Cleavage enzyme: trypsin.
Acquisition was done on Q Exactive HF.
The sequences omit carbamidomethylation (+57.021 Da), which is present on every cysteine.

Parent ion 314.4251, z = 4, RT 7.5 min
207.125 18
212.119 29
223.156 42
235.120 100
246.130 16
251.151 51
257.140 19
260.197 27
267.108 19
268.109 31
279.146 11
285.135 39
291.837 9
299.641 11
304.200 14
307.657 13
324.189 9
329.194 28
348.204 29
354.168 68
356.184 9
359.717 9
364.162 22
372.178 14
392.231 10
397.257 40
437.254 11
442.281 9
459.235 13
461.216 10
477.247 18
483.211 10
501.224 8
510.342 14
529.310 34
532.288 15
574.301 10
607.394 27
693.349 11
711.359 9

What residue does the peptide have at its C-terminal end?
K = lysine.

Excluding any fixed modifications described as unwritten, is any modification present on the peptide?
Modifications to report: none.

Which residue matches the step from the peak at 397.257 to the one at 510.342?
The peaks are 113.085 apart, matching leucine or isoleucine (L/I) with residue mass 113.084.

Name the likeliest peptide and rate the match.
FHPHEPIHIK, 0.99

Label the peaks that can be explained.
a2 = 257.140; y2 = 260.197; b2 = 285.135; y7³⁺ = 291.837; y5²⁺ = 304.200; y8³⁺ = 324.189; internal PIH = 348.204; y6-H2O²⁺ = 359.717; internal PHE = 364.162; internal HPH = 372.178; y3 = 397.257; y7²⁺ = 437.254; internal PHEP = 461.216; internal HEPI = 477.247; internal HPHE = 501.224; y4 = 510.342; internal PHEPI = 574.301; y5 = 607.394; internal PHEPIH = 711.359

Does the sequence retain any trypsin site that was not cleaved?
No missed sites.

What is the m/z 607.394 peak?
m/z 607.394 is due to y5, that is, the last 5 residues (PIHIK), charge 1+.

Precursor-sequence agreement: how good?
The calculated m/z equals 314.4240; accordingly, the error equals +3.5 ppm.